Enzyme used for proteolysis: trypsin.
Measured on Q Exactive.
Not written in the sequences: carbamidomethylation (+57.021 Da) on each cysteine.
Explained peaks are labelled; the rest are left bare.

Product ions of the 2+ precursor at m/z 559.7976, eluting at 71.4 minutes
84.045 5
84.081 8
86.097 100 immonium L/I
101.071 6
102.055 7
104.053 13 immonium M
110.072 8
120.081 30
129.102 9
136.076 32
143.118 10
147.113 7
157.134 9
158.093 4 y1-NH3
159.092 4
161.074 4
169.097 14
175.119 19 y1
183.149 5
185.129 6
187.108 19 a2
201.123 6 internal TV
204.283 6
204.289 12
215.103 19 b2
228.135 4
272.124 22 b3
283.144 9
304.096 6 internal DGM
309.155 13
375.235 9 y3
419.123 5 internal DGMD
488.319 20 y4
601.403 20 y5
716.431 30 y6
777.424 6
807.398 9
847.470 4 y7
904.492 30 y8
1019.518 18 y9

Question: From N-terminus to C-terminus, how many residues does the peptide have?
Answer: The peptide has 10 residues.

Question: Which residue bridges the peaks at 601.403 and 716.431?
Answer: That is a gap of 115.028, so it matches aspartate (D) (residue mass 115.027).

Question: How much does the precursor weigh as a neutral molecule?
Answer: 1117.581 Da = 2 × (m/z − 1.00728).

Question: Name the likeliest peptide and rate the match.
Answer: VDGMDILTVR 99%

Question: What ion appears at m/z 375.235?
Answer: m/z 375.235 represents y3, namely the last 3 residues (TVR), charge 1+.

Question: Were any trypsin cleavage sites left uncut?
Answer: The peptide contains none.

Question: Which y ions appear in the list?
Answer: y1, y3, y4, y5, y6, y7, y8 and y9.